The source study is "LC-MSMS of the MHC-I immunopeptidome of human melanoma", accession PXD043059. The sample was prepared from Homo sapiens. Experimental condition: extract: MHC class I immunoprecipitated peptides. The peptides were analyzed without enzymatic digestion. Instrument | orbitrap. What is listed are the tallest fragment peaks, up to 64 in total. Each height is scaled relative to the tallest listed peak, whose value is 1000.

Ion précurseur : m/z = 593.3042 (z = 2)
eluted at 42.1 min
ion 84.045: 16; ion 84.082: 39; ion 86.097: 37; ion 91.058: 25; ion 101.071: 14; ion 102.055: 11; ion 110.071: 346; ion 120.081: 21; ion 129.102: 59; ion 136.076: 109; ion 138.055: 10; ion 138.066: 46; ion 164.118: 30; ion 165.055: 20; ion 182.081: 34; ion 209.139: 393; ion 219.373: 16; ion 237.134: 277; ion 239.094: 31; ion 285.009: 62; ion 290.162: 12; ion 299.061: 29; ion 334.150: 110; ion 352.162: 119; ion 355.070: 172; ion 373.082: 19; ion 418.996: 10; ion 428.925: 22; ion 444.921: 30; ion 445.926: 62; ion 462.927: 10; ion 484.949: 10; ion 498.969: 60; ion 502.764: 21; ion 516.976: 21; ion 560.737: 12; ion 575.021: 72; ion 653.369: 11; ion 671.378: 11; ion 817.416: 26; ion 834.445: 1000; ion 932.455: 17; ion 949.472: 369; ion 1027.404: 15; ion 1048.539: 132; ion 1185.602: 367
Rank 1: HVDPAQRSLY
Match confidence: highly likely, 90%
Molecular formula: C52H80N16O16; Protein match: Zinc finger protein 90 homolog (ZFP90, Q8TF47); Location: 30-39; Species: Homo sapiens
Marked peaks: y_7 834.445, a_2 209.139, y_8 949.472, precursor 1185.602, Imm-H 110.071, b_2 237.134, y_9 1048.539, b_3 352.162, b_3-18 334.150, Imm-Y 136.076, Imm-L/I 86.097, y_1 182.081, y_7-17 817.416, b_9^2+ 502.764, y_8-17 932.455, Imm-Q-17 84.045, Imm-Q 101.071, int PAQRSL 653.369